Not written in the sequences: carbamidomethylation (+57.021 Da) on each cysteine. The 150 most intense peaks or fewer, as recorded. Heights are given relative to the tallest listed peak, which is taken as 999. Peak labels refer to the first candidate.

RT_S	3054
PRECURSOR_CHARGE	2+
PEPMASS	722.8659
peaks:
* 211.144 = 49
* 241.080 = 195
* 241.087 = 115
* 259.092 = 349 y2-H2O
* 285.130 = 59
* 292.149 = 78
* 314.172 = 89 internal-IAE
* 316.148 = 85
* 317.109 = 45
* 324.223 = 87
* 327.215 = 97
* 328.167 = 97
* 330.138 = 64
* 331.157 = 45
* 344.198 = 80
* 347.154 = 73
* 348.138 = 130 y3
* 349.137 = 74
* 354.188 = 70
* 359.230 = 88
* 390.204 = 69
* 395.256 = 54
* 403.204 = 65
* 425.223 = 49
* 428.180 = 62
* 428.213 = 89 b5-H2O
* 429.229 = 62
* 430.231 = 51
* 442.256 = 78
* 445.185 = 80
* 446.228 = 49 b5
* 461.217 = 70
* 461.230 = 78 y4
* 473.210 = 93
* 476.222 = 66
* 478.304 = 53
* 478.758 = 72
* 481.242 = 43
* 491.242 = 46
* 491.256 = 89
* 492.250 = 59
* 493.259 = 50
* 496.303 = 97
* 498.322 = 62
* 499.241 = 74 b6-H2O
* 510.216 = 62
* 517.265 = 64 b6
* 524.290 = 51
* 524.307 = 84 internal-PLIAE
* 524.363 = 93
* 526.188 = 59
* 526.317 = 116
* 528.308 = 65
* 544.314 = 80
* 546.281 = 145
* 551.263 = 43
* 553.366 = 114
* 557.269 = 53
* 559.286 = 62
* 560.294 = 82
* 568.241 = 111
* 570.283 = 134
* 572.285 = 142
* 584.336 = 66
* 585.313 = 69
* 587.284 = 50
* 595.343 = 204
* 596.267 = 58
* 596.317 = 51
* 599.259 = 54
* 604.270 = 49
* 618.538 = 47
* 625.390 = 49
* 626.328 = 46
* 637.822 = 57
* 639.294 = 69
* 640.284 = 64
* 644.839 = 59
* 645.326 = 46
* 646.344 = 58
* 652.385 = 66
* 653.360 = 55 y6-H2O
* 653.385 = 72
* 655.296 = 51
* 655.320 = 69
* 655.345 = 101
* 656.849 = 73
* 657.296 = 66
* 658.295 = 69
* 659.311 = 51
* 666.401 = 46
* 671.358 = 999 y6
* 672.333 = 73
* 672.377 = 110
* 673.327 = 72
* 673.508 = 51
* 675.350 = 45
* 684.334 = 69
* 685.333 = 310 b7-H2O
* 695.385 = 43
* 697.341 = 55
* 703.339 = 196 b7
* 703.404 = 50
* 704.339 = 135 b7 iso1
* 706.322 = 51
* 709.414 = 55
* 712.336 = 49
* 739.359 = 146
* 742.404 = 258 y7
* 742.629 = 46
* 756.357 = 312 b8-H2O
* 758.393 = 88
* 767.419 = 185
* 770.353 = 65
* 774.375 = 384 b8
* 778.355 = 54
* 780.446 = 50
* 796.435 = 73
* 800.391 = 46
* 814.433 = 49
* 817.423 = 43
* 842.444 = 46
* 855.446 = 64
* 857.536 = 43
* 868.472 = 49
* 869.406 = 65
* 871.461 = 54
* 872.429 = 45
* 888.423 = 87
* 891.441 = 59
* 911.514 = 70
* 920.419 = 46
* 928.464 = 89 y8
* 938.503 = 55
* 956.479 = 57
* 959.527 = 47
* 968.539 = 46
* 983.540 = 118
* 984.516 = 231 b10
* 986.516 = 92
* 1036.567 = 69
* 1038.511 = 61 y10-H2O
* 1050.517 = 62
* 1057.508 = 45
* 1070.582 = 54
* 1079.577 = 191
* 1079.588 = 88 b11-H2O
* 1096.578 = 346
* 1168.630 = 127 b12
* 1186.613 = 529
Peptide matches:
#1 TTVSGAWAPLIAEE: probable, 90%
Modifications: none
Calculated mass: 1443.7246 Da
Error: -5.1 ppm
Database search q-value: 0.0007
Organism: Caulobacter vibrioides
Measured neutral mass: 1443.717 Da

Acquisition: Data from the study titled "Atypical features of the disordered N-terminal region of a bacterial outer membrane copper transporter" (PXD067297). Species: Caulobacter vibrioides NA1000. Conditions of this sample: strain: NA1000; medium: PYE. Proteins were digested with trypsin. Which instrument? timsTOF Pro.